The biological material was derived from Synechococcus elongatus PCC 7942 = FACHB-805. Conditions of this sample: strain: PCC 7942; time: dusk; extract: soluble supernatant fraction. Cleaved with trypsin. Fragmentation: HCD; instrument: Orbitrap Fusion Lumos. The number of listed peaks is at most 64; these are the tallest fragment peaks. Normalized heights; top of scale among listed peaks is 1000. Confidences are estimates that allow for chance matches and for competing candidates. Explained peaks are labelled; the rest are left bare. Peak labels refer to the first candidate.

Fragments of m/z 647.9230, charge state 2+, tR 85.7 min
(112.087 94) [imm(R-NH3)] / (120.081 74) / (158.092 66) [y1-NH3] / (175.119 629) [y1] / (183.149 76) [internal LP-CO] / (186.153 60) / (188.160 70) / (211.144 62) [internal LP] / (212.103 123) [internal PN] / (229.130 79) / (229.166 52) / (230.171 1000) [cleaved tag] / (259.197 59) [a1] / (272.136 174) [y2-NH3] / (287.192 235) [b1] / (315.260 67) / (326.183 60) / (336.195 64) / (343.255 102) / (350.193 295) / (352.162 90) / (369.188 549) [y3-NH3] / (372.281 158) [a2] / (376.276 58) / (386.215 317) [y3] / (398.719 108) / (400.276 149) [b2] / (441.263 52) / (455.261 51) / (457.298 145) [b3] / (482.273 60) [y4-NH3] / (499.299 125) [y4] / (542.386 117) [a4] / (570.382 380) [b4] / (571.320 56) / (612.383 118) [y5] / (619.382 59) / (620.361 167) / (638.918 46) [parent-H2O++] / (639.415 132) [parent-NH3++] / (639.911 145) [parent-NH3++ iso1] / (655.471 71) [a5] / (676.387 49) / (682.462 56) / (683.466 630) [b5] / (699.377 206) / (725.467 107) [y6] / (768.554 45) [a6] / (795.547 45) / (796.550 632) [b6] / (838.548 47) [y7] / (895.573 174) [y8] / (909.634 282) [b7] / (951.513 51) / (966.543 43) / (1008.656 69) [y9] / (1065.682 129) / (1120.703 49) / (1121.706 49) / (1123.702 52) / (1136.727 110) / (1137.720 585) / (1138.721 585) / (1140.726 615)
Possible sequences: {"(tmt)-GLGLLLLPNR": "99%"}
Modified residues: a TMT 6/10/11-plex tag on the N-terminus
Precursor mass error: -1.6 ppm
Backbone bonds with an ion: 8 of 9
Measured neutral mass: 1293.831 Da
Order not fixed by the main ion series: P8-N9